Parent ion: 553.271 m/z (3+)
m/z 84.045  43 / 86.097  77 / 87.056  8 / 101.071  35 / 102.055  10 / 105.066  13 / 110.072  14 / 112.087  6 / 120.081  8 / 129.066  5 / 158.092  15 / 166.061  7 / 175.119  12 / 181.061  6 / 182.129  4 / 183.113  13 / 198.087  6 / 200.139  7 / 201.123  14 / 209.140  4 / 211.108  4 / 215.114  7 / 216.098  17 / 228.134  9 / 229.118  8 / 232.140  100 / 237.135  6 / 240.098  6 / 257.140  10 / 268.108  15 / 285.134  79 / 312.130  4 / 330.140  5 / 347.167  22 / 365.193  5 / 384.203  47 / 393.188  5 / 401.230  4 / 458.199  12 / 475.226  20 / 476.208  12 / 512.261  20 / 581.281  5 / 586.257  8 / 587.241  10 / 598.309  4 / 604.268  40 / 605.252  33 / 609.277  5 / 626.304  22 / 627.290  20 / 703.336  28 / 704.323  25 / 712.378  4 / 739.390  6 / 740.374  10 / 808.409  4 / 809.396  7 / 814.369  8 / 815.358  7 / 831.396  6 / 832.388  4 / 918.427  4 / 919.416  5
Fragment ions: 84.045 imm E-H2O | 86.097 imm L/I | 87.056 imm N | 101.071 imm Q | 102.055 imm E | 110.072 imm H | 112.087 imm R-NH3 | 120.081 imm F | 158.092 y1-NH3 | 175.119 y1 | 183.113 int LS-H2O | 198.087 int SQ-H2O | 200.139 int VQ-CO | 201.123 int LS | 209.140 int HV-CO | 211.108 int VE-H2O | 215.114 y2-NH3 | 216.098 int SQ | 228.134 int VQ | 229.118 int VE | 232.140 y2 | 237.135 int HV | 257.140 a2 | 285.134 b2 | 330.140 y3-NH3 | 347.167 y3 | 365.193 int HVQ | 384.203 b3 | 458.199 y4-NH3 | 475.226 y4 | 512.261 b4 | 586.257 y5-H2O | 587.241 y5-NH3 | 598.309 a5 | 604.268 y5 | 609.277 b5-NH3 | 626.304 b5 | 703.336 y6 | 739.390 b6 | 808.409 b7-H2O | 809.396 b7-NH3 | 814.369 y7-NH3 | 831.396 y7 | 918.427 y8
Peptide call: FHVQNLSQVEQDGR at M+1
Certainty: 50%
Close rivals: FHVQN(deam)LSQVEQDGR (25%); FHVQNLSQ(deam)VEQDGR (15%); other (10%)

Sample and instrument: In-gel trypsin digestion of the receptor–arrestin complex; peptides analysed on a Q Exactive HF in positive mode by DDA and by PRM targeting two C-terminal peptides in unphosphorylated and 1–4 phosphorylated forms. The sample: organism: Spodoptera frugiperda; extract: in-gel tryptic digest. Protease: trypsin. What were the spectra measured on? Q Exactive HF. Fragment m/z values are singly charged equivalents where a charge could be assigned, and as recorded otherwise.